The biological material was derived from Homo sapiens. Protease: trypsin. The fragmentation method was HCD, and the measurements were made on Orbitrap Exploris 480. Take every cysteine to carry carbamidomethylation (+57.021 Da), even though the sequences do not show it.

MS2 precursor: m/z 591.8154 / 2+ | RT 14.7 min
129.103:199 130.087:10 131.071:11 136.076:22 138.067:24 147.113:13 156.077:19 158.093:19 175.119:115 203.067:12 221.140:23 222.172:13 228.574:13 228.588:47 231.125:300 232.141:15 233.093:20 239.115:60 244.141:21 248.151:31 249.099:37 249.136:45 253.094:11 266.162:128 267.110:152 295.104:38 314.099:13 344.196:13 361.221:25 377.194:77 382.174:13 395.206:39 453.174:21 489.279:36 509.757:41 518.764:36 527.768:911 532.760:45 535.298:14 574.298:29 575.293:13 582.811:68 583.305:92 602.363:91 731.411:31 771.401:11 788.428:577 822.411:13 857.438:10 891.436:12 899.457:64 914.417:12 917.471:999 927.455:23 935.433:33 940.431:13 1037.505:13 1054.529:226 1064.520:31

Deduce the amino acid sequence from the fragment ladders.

Neutral mass 1181.616 Da (precursor m/z 591.8154, 2+).

Stepping through the y ions from the C-terminus, beginning from water plus a proton (19.018):
y1 175.119: +156.101 = R
y3 361.221: +186.102 = possibly S + V
y4 489.279: +128.058 = Q
y5 602.363: +113.084 = L/I
y6 731.411: +129.048 = E
y7 788.428: +57.017 = G
y8 917.471: +129.043 = E
y9 1054.529: +137.058 = H
From the final y ion to the full peptide (MH+): 128.09 = K

In the b series, reading runs from the N-terminus and begins at a proton (1.007):
b2 266.162: +265.155 = possibly H + K
b3 395.206: +129.044 = E
b 822.411: +427.205 = residues left unassigned
Interval from the last b ion to the full peptide (MH+ less H2O): 342.20 = residues left unassigned

Putting the steps together: KHEGELQ[186.102 Da]R. This is not a full sequence. Any L could be I.

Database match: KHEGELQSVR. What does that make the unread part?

Gap 186.102 -> SV (186.100)
Whole peptide: calculated 1181.615 Da, measured 1181.616.

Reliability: firm, 99%
Identified fragments:
  158.09 y1-NH3
  175.12 y1
  239.12 internal-HE-CO
  248.15 b2-H2O
  249.10 internal-HE-H2O
  249.14 b2-NH3
  266.16 b2
  267.11 internal-HE
  344.20 y3-NH3
  361.22 y3
  377.19 b3-H2O
  395.21 b3
  453.17 internal-HEGE
  489.28 y4
  518.76 y9-H2O^2+
  527.77 y9^2+
  582.81 prec-H2O^2+
  583.31 prec-NH3^2+
  602.36 y5
  731.41 y6
  771.40 y7-NH3
  788.43 y7
  822.41 b7
  891.44 b8-H2O
  899.46 y8-H2O
  917.47 y8
  1037.51 y9-NH3
  1054.53 y9